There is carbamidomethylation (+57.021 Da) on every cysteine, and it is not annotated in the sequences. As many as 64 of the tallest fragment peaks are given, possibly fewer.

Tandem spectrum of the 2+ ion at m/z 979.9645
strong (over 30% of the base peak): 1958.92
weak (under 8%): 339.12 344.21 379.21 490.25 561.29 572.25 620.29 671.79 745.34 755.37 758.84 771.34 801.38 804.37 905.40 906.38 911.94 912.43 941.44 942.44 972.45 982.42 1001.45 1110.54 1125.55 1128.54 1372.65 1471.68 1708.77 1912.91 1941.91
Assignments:
prec 1958.92
y(15) 1708.77
y(10) 1125.55
b(8) 905.40
y(7) 804.37
y(8) 941.44
b(5)-17 572.25
b(13) 1471.68
b(9)-17 1001.45
Proposed sequence: HLNSHMNALHQGMQANR (confidence 0.90)
Mods: none | Matched intensity: 73% | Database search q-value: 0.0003

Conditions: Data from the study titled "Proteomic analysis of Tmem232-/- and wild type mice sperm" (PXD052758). Species: Mus musculus. Experimental condition: material: sperm from caudal epididymis; time: 8 weeks old; multiplexed genotypes: Tmem232 knockout and wild type. Digestion: trypsin. Acquired on timsTOF Pro. The peak lists were processed by MaxQuant, which moves fragments of known charge to their 1+ m/z.